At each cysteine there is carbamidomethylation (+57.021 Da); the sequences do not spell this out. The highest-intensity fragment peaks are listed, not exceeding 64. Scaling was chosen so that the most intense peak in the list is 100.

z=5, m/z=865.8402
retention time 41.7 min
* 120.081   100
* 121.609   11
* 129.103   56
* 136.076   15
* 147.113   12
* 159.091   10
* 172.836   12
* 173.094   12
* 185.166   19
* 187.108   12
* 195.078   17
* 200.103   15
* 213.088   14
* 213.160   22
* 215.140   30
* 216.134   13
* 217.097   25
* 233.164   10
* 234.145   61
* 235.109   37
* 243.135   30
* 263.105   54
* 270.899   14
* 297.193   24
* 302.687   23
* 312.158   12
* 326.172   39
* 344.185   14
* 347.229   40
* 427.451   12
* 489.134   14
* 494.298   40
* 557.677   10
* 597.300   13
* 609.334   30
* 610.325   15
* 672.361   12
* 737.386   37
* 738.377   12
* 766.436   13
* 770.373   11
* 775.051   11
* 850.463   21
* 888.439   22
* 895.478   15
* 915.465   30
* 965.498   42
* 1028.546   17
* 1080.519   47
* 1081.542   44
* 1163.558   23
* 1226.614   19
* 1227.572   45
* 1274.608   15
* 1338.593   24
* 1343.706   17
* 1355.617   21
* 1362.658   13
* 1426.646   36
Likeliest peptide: FDPAKLDQIESVITATSANTQLVLETLAQM(+15.99)DDLQDFLSK - 90%
Precursor error: -0.6 ppm
Bonds covered: 18 of 38
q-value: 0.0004
Protein: Inter-alpha-trypsin inhibitor heavy chain H2 (ITIH2, P19823)
Protein's organism: Homo sapiens
Residues whose order the peaks leave open: F1-D2, P3-L6, D7-Q8, E10-V12, I13-T26
Labelled peaks:
- immonium F, 120.081
- y(1)-H2O, 129.103
- y(1), 147.113
- int(TA), 173.094
- int(VI-CO), 185.166
- int(SV), 187.108
- int(AQ), 200.103
- int(DP), 213.088
- int(VI), 213.160
- int(IT), 215.140
- y(2)-H2O, 216.134
- y(2), 234.145
- a(2), 235.109
- int(IE), 243.135
- b(2), 263.105
- int(PAK), 297.193
- int(LET-H2O), 326.172
- int(LET), 344.185
- y(3), 347.229
- y(4), 494.298
- y(5), 609.334
- b(6), 672.361
- y(6), 737.386
- y(13)-CH4SO++, 738.377
- y(13)++, 770.373
- y(7), 850.463
- b(8), 915.465
- y(8), 965.498
- b(9), 1028.546
- y(9), 1080.519
- y(10)-CH4SO, 1163.558
- b(11)-H2O, 1226.614
- y(10), 1227.572
- y(11)-NH3, 1338.593
- b(12), 1343.706
- y(11), 1355.617
- y(12)-CH4SO, 1362.658
- y(12), 1426.646

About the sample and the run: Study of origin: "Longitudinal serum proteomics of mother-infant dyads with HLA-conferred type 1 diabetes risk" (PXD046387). The sample comes from Homo sapiens. Sample conditions: material: serum; clinical group: HLA-conferred type 1 diabetes risk; time: time of delivery. The protein sample was treated with trypsin for digestion. Spectra were recorded on Q Exactive HF using HCD fragmentation.